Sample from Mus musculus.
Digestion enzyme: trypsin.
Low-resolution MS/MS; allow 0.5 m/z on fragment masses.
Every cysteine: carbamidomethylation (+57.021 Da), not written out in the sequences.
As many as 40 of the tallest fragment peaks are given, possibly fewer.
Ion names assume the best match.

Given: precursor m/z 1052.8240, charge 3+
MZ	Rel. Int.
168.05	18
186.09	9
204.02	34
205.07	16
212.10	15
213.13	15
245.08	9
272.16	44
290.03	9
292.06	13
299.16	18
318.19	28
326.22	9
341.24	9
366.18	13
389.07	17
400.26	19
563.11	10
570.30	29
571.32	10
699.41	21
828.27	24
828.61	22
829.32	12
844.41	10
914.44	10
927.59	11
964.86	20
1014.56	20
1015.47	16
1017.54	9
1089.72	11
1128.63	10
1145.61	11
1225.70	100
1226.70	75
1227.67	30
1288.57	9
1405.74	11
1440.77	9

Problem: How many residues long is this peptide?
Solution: It has 28 residues.

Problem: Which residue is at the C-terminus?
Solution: Arginine, i.e. R.

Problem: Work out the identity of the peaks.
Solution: 272.16 [y2]; 318.19 [b3]; 400.26 [y3]; 570.30 [y5]; 571.32 [y5 M+1]; 699.41 [y6]; 914.44 [b8]; 927.59 [y8]; 1014.56 [y9]; 1128.63 [y10 or b10]; 1225.70 [y11]; 1226.70 [y11 M+1]; 1440.77 [y13]

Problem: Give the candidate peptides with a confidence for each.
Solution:
  GFLAYYQAVDLDECASQPNSVEEGLQPR: 0.99

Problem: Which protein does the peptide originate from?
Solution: Complement C1r-A subcomponent (C1ra, Q8CG16), residues 132 to 159 (shared; other genes: 1).

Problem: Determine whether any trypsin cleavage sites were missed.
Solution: It has none.

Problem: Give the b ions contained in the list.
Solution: b3 and b8.